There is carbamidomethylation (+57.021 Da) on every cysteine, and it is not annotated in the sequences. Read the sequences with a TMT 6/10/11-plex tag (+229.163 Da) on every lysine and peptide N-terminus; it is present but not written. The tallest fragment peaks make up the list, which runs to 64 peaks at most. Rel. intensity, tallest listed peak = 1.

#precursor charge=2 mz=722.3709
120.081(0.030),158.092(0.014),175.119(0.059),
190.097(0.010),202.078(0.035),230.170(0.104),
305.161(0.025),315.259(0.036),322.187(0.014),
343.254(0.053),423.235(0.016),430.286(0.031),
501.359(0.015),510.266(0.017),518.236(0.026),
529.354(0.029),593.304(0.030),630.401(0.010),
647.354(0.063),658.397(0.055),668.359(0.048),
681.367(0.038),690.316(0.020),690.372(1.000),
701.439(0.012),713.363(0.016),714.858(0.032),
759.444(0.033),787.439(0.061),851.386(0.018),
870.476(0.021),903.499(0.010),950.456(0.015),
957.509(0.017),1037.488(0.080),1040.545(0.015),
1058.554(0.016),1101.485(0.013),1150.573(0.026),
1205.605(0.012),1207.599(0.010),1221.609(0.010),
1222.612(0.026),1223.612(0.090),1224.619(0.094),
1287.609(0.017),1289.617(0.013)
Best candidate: LSVEEM(ox)STFR
Estimated confidence: firm, 99%
Elemental formula: C59[13C]4H103N14[15N]O21S
Monoisotopic mass: 1442.7278 Da
Share of listed intensity explained: 75%
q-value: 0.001
Protein: Isocitrate lyase (aceA, A0AAD0YW97)
Position in protein: 321-330
Order taken from the database: none
Labelled peaks: immonium F (120.081), y1-NH3 (158.092), y1 (175.119), cleaved tag (230.170), y2-NH3 (305.161), a1 (315.259), y2 (322.187), b1 (343.254), y3 (423.235), b2 (430.286), a3 (501.359), y4 (510.266), b3 (529.354), y5-CH4SO (593.304), a4 (630.401), b4 (658.397), precursor-CH4SO(2+) (690.372), precursor-H2O(2+) (713.363), a5 (759.444), b5 (787.439), y7-CH4SO (851.386), b6-CH4SO (870.476), y8-CH4SO (950.456), b7-CH4SO (957.509), y9-CH4SO (1037.488), b8-CH4SO (1058.554), y9 (1101.485)

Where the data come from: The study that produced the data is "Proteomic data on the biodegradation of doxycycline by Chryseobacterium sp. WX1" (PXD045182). The sample under study is from Chryseobacterium sp. P567. Conditions of this sample: strain: WX1; material: cells; time: 24 h; medium: doxycycline degradation medium. Digestion of the proteins employed trypsin. For these measurements the instrument was Orbitrap Exploris 480 and fragmentation was done by HCD.